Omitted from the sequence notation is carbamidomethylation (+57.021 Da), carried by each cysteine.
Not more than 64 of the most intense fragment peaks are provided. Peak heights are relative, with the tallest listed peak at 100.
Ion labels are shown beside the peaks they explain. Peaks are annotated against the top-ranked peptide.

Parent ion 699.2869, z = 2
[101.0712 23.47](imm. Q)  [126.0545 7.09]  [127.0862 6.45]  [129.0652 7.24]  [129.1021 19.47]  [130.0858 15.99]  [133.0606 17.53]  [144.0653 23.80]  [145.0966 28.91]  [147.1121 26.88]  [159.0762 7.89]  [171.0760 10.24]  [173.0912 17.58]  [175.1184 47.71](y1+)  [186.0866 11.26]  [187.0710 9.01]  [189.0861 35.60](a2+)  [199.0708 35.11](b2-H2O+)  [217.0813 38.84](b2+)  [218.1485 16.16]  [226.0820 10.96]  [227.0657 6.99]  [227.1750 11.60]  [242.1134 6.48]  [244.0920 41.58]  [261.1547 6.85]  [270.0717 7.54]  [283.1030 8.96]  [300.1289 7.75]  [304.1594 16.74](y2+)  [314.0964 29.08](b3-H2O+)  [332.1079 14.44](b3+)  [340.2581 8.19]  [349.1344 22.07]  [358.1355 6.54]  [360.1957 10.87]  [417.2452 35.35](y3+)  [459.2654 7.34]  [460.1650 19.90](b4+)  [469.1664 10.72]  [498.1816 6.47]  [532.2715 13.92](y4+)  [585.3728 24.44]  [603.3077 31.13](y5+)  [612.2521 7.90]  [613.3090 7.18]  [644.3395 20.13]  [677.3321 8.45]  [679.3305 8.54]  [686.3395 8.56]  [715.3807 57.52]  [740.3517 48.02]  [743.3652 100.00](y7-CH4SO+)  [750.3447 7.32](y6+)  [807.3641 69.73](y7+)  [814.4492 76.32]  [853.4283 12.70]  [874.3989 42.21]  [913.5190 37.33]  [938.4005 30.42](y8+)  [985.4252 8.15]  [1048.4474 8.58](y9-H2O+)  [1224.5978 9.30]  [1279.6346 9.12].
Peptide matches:
#1 DTDQMGM[Oxidation]ADIER - 0.99
Neutral mass: 1396.559 Da; Order not shown by the fragments: D1-T2

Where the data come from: Proteins were digested with trypsin. Which instrument? Q Exactive. Where isotope peaks gave a fragment's charge, it was converted to its singly charged m/z.